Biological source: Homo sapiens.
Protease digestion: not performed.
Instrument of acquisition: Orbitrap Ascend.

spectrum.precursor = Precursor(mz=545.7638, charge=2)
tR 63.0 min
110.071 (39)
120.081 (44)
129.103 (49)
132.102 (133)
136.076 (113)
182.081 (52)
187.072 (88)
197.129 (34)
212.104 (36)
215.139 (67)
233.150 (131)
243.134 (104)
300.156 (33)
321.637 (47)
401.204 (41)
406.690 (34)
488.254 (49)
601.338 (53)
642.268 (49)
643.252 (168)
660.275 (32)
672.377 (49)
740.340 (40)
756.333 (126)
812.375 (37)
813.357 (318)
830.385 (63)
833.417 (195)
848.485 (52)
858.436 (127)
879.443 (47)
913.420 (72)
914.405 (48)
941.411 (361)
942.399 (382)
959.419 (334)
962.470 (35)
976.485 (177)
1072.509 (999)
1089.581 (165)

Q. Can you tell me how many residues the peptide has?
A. Its length is 9 residues.

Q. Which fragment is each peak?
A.
ion	m/z
y1 +L	132.102
y7	833.417
y8 +E	962.470
b5	660.275
b7 +LG	830.385
b8 +E	959.419
y2-H2O	243.134
y3-H2O	300.156
b5-H2O	642.268
b5-NH3	643.252
b5-H2O^2+	321.637
b6-NH3	756.333
b7-H2O	812.375
b7-NH3	813.357
b7-H2O^2+	406.690
b8-H2O	941.411
b8-NH3	942.399
int(GE)	187.072

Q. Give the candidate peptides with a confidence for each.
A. QEMRDLGEL (high, 99%)